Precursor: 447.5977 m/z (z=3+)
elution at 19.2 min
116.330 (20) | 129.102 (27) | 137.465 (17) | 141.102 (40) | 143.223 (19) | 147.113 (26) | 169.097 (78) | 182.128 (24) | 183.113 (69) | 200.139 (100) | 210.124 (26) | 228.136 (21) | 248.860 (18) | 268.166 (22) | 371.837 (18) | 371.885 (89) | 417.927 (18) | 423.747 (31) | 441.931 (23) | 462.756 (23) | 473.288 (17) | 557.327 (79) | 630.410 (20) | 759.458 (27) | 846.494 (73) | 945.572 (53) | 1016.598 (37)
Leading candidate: QVPAVSEIKLEK
Estimated probability: 99%
PTMs: none
Formula: C60H105N15O19
Error: +0.1 ppm
Cleavages seen: 7 of 11
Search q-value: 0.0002
Species: Eubacterium maltosivorans
Residues whose order the peaks leave open: Q1-V2, I8-E11
Peak labels: y1-H2O = 129.102 | internal PA-CO = 141.102 | y1 = 147.113 | internal PA = 169.097 | a2 = 200.139 | b2-H2O = 210.124 | b2 = 228.136 | internal VPA = 268.166 | y7^2 = 423.747 | precursor-NH3^3 = 441.931 | y8^2 = 473.288 | y10^2 = 557.327 | y5 = 630.410 | y6 = 759.458 | y7 = 846.494 | y8 = 945.572 | y9 = 1016.598

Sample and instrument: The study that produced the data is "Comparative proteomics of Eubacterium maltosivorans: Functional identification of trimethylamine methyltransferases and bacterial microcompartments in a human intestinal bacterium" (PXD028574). The material is from Eubacterium maltosivorans. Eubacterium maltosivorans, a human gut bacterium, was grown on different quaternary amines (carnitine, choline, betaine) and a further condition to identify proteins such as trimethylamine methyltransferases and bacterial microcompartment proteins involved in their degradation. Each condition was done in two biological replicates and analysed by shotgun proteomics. Digestion enzyme: trypsin. MS instrument: Orbitrap Exploris 480 | fragmentation: HCD.